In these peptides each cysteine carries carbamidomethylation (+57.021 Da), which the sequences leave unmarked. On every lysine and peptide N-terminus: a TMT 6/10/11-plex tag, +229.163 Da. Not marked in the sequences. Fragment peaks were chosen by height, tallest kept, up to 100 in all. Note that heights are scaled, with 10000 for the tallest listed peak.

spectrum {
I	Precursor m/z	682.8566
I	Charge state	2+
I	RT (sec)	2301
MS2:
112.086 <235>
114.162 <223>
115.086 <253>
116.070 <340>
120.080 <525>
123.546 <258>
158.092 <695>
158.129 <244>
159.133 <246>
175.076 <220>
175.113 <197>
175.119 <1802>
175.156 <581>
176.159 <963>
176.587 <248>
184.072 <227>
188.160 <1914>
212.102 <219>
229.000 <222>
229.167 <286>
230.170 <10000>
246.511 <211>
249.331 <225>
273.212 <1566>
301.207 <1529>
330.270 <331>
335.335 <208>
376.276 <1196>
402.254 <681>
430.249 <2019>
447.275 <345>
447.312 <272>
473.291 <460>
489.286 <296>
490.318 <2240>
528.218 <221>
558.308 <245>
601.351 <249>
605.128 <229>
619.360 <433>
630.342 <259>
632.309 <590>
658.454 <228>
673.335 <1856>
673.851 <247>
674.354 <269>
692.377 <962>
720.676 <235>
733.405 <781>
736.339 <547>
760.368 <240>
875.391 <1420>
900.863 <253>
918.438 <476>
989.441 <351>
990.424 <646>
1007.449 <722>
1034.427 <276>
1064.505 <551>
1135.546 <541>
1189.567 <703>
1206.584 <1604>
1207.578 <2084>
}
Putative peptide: AEQDSDNK
Conf.: high, 99%
Modified residues: only the fixed ones
Molecular formula: C50[13C]8H95N13[15N]2O22
Backbone bonds with an ion: 7 of 7
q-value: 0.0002
From protein: E3 ubiquitin-protein ligase RNF169 (RNF169, Q8NCN4)
Protein positions: 512-519
Species: Homo sapiens
Measured neutral mass: 1363.699 Da
Order not fixed by the main ion series: none
Ion assignments:
mz,ion
230.170,tag ion
273.212,a1
301.207,b1
376.276,y1
402.254,a2
430.249,b2
473.291,y2-NH3
490.318,y2
558.308,b3
673.335,b4
673.851,parent-H2O(2+)
674.354,parent-H2O(2+) isotope
692.377,y4
760.368,b5
875.391,b6
918.438,y6-NH3
989.441,b7
1064.505,y7

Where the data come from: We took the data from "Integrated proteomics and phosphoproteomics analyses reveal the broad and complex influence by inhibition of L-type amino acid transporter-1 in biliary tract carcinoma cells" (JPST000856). Origin (species): Homo sapiens. The sample: strain: KKU-213; material: biliary tract cancer cells; extract: whole proteome. enzyme=trypsin. Which instrument? Q Exactive.